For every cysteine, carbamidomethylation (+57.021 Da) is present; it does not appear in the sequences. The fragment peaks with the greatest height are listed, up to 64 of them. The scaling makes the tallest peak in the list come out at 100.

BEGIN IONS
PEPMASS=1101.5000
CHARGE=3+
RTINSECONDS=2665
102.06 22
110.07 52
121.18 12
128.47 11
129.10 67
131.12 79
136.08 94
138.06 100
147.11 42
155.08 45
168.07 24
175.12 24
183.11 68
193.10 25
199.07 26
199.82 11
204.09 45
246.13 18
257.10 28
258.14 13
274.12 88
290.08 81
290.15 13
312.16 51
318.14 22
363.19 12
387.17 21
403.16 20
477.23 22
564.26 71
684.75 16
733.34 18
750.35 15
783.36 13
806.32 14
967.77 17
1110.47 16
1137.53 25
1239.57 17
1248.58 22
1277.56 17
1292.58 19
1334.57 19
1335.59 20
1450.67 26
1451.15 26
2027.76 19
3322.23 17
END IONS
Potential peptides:
1. ICEPGYSPTYKQDKHYGYNSYSVSNSEK selected as M+1	favoured, 80%
2. ICEPGYSPTYKQ(+0.98)DKHYGYNSYSVSNSEK	outside chance, 10%
Deamidation and a 13C precursor both add about 1 Da.
Taxon: Homo sapiens
Ion assignments (top candidate): 102.06 imm. E, 110.07 imm. H, 129.10 y1-H2O, 136.08 imm. Y, 147.11 y1, 246.13 a2, 258.14 y2-H2O, 274.12 b2, 318.14 internal PGY, 363.19 y3, 403.16 b3, 477.23 y4, 564.26 y5, 733.34 y7-NH3, 750.35 y7, 1239.57 y21-NH3^2+, 1277.56 y11, 1334.57 y12

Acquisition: The origin of the sample is Homo sapiens. Experimental condition: material: primary fibroblasts; treatment: interleukin 1-beta; extract: cytoplasmic fraction; method: Q Exactive, data-dependent, label-free. Proteins were proteolysed with trypsin. Fragmented using HCD.